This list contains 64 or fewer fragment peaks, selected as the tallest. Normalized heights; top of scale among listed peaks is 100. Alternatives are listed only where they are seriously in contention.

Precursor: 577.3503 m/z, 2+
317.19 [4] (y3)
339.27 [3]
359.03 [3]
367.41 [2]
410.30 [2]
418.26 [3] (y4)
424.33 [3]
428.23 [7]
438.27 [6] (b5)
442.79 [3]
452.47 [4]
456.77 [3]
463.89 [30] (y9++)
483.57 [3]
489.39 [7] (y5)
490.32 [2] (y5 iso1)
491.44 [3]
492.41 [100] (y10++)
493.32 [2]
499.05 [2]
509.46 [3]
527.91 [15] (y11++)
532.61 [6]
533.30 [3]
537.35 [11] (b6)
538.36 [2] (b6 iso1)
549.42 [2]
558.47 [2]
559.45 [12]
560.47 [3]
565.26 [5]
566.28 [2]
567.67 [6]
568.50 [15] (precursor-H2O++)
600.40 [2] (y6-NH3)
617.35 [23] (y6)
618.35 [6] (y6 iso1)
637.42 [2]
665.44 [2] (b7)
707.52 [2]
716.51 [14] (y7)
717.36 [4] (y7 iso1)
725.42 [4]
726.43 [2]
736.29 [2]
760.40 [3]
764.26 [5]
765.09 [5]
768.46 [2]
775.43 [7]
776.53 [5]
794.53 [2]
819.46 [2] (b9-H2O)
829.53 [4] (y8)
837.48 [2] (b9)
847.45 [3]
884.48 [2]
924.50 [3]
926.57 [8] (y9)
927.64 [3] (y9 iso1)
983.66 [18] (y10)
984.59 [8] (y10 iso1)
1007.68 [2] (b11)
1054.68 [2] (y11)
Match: VAGPLVQATGLK
Estimated confidence: secure
Modified residues: none
Elemental formula: C52H92N14O15
Monoisotopic mass: 1152.6867 Da
Precursor error: -0.5 ppm
Backbone bonds with an ion: 10 of 11
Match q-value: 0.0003
Precursor neutral mass: 1152.686 Da

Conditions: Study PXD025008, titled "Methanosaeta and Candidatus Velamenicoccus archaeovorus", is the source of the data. The protease used was trypsin. Instrument: LTQ Orbitrap Velos (fragmentation by CID). Fragments were measured at unit resolution, so match them within 0.5 m/z.